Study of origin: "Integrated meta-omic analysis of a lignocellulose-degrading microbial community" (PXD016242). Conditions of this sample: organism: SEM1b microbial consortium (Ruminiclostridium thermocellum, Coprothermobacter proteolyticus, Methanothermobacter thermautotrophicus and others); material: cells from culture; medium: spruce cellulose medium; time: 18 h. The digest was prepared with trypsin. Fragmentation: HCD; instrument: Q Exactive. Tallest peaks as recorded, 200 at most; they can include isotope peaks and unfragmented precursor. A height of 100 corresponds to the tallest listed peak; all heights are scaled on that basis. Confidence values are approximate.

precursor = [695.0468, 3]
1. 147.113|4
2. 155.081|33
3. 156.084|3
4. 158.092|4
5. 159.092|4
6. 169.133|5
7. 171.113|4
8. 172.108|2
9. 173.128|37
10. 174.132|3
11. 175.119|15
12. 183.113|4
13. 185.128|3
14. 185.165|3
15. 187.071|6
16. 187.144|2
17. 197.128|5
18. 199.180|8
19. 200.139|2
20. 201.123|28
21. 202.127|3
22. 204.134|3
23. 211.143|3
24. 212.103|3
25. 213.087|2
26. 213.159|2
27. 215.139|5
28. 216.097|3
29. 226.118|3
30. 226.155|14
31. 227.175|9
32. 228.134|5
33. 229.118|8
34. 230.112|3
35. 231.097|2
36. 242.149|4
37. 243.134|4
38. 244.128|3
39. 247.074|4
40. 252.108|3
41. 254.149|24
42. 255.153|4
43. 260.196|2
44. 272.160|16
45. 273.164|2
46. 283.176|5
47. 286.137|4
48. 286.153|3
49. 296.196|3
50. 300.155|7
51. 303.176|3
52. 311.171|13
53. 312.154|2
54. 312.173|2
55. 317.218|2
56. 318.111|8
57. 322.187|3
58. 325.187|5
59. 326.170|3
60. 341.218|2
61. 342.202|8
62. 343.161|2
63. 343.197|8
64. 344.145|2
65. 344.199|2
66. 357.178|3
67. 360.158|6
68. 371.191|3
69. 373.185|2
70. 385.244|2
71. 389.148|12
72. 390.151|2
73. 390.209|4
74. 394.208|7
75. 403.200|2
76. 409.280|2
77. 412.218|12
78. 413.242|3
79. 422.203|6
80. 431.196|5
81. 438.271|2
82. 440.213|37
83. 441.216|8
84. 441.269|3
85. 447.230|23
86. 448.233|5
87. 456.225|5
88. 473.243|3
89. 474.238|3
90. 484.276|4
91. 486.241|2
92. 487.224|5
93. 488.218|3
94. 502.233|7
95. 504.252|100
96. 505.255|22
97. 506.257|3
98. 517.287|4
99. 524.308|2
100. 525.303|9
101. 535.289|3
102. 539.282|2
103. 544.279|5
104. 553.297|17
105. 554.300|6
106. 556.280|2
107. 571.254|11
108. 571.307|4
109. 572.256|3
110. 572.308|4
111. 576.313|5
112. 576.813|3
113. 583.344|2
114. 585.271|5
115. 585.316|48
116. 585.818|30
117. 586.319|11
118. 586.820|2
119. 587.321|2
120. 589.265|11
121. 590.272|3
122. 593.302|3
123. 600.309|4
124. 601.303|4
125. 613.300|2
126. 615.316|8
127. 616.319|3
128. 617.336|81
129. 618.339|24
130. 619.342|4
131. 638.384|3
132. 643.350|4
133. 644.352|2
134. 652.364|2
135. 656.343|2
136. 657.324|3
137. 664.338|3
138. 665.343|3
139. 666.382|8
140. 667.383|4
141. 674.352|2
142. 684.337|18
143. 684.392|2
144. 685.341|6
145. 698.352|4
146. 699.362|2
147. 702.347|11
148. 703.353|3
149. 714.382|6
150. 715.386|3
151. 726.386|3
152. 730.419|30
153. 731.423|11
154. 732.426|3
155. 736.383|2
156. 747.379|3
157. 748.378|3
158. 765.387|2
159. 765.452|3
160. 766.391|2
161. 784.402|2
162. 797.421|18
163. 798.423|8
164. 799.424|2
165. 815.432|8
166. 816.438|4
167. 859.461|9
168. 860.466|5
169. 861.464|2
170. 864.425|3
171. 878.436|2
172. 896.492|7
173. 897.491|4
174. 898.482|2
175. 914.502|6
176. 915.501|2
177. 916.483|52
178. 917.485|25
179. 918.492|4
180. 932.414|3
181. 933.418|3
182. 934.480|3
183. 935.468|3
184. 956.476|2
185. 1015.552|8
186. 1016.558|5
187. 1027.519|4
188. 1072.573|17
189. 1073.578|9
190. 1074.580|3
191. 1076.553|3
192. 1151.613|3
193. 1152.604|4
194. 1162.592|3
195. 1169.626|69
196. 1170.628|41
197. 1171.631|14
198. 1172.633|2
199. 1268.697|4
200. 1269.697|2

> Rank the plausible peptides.
TVAAMDLLVPGVGEIIGGSQR
Reliability: almost certain

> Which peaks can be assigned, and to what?
  155.081 internal-PG
  156.084 internal-PG 13C
  158.092 y_1-NH3
  169.133 internal-VP-CO
  171.113 internal-VA
  173.128 a_2
  174.132 a_2 13C
  175.119 y_1
  183.113 b_2-H2O
  185.165 internal-LV-CO
  187.071 internal-GE
  197.128 internal-VP
  199.180 internal-LL-CO
  201.123 b_2
  202.127 b_2 13C
  213.159 internal-LV
  215.139 internal-EI-CO
  216.097 internal-SQ
  227.175 internal-LL
  228.134 internal-IGG
  229.118 internal-DL
  242.149 internal-VAA
  243.134 internal-EI
  247.074 internal-MD
  254.149 b_3-H2O
  255.153 b_3-H2O 13C
  272.160 b_3
  273.164 b_3 13C
  286.153 y_2-NH3
  300.155 internal-GEI
  303.176 y_2
  311.171 internal-PGVG
  312.173 internal-PGVG 13C
  318.111 internal-AMD
  325.187 b_4-H2O
  341.218 internal-IIGG
  342.202 internal-DLL
  343.161 internal-GVGE
  343.197 b_4
  344.199 b_4 13C
  360.158 internal-MDL
  373.185 y_3-NH3
  389.148 internal-AAMD
  390.151 internal-AAMD 13C
  390.209 y_3
  413.242 internal-GEII
  431.196 internal-AMDL
  440.213 internal-PGVGE
  441.216 internal-PGVGE 13C
  441.269 internal-DLLV
  447.230 y_4
  448.233 y_4 13C
  456.225 b_5-H2O
  473.243 internal-MDLL
  474.238 b_5
  486.241 y_5-H2O
  487.224 y_5-NH3
  504.252 y_5
  505.255 y_5 13C
  506.257 y_5 13C2
  553.297 internal-PGVGEI
  554.300 internal-PGVGEI 13C
  571.254 b_6-H2O
  572.256 b_6-H2O 13C
  576.313 y_12-H2O(2+)
  576.813 y_12-H2O(2+) 13C
  585.316 y_12(2+)
  585.818 y_12(2+) 13C
  586.319 y_12(2+) 13C2
  586.820 y_12(2+) 13C3
  589.265 b_6
  590.272 b_6 13C
  600.309 y_6-NH3
  617.336 y_6
  618.339 y_6 13C
  619.342 y_6 13C2
  674.352 a_7
  684.337 b_7-H2O
  685.341 b_7-H2O 13C
  702.347 b_7
  703.353 b_7 13C
  730.419 y_7
  731.423 y_7 13C
  732.426 y_7 13C2
  797.421 b_8-H2O
  798.423 b_8-H2O 13C
  799.424 b_8-H2O 13C2
  815.432 b_8
  816.438 b_8 13C
  859.461 y_8
  860.466 y_8 13C
  861.464 y_8 13C2
  896.492 b_9-H2O
  897.491 b_9-H2O 13C
  914.502 b_9
  915.501 b_9 13C
  916.483 y_9
  917.485 y_9 13C
  918.492 y_9 13C2
  1015.552 y_10
  1016.558 y_10 13C
  1072.573 y_11
  1073.578 y_11 13C
  1074.580 y_11 13C2
  1151.613 y_12-H2O
  1152.604 y_12-NH3
  1169.626 y_12
  1170.628 y_12 13C
  1171.631 y_12 13C2
  1172.633 y_12 13C3
  1268.697 y_13
  1269.697 y_13 13C

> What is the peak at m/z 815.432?
Ion: b_8. m/z: 815.432. Corresponds to the first 8 residues (TVAAMDLL), charge 1+.